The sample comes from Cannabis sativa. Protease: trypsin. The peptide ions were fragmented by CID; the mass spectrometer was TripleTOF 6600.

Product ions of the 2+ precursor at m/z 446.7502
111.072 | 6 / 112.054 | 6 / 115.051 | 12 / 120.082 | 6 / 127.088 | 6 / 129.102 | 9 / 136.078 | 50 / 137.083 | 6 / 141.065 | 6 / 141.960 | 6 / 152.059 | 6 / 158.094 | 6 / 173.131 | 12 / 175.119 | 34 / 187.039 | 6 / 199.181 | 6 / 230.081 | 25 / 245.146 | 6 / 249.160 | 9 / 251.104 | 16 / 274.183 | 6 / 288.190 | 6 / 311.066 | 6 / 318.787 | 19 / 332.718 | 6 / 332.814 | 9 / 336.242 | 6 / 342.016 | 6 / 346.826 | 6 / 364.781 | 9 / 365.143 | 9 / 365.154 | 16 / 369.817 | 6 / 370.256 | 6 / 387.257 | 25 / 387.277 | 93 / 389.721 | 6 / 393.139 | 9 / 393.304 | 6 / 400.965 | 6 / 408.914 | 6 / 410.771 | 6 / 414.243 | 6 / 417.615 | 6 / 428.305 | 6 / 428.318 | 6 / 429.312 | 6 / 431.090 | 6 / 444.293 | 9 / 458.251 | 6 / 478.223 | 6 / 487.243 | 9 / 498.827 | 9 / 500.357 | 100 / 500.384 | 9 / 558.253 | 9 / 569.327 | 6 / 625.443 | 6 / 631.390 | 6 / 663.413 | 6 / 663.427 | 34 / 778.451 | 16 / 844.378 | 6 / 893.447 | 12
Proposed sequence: GGDYIIVR
Confidence: 99%
PTMs: none | Theoretical neutral mass: 891.4814 Da | Precursor mass error: +5.0 ppm | Backbone bonds with an ion: 6 of 7 | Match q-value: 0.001 | Neutral mass: 891.486 Da
Fragment annotation:
* 115.05 = b2+
* 136.08 = Imm-Y
* 137.08 = Imm-Y M+1
* 158.09 = y1-NH3+
* 175.12 = y1+
* 230.08 = b3+
* 274.18 = y2+
* 365.14 = a4+
* 370.26 = y3-NH3+
* 387.28 = y3+
* 389.72 = y6++
* 393.14 = b4+
* 500.36 = y4+
* 663.41 = y5+
* 778.45 = y6+